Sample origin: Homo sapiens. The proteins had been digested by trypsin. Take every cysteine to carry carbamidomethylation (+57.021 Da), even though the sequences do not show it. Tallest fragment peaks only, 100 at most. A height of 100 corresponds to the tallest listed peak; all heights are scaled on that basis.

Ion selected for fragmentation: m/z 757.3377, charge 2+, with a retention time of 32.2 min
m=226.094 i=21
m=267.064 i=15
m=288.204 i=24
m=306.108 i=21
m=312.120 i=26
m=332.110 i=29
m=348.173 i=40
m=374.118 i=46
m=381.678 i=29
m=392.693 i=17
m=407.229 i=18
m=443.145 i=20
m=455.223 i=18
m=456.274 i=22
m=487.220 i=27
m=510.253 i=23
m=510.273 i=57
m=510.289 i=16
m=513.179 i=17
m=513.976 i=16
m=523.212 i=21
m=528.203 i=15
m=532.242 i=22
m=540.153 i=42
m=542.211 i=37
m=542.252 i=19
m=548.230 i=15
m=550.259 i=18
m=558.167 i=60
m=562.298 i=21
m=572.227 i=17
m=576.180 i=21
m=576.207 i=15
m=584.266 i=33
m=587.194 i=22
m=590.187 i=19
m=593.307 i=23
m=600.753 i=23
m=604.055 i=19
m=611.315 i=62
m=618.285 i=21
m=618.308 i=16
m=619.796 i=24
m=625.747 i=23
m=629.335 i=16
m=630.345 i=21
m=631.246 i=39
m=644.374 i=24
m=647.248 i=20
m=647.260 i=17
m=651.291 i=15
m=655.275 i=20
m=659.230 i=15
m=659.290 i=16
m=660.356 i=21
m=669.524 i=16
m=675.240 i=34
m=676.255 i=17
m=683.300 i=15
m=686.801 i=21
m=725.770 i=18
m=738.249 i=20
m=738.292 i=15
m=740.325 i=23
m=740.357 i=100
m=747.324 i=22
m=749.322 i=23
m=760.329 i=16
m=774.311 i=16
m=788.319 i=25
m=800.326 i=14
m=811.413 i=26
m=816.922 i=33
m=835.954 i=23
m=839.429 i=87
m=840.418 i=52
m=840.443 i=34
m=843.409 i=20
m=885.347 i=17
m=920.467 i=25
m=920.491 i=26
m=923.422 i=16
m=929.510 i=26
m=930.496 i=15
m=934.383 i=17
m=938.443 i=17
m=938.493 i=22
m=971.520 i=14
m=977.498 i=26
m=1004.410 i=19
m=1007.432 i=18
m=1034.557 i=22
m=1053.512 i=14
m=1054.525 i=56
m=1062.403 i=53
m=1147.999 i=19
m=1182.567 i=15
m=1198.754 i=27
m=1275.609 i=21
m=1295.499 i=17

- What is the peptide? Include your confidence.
  DSEEDVVETPAVSH (99%)

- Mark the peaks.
  332.11 = b3 | 374.12 = int(EED) | 443.15 = b4-H2O | 510.27 = y5 | 558.17 = b5-H2O | 576.18 = b5 | 593.31 = y6-H2O | 611.32 = y6 | 647.25 = a6 | 675.24 = b6 | 740.36 = y7 | 774.31 = b7 | 839.43 = y8 | 885.35 = b8-H2O | 920.49 = y9-H2O | 938.49 = y9 | 1004.41 = b9 | 1053.51 = y10 | 1182.57 = y11

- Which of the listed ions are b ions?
  b3, b5, b6, b7 and b9.

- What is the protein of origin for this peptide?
  Lipoamide acyltransferase component of branched-chain alpha-keto acid dehydrogenase complex, mitochondrial (DBT, P11182), residues 145 to 158.

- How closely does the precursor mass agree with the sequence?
  Error in ppm: +1.9 (calculated m/z 757.3363).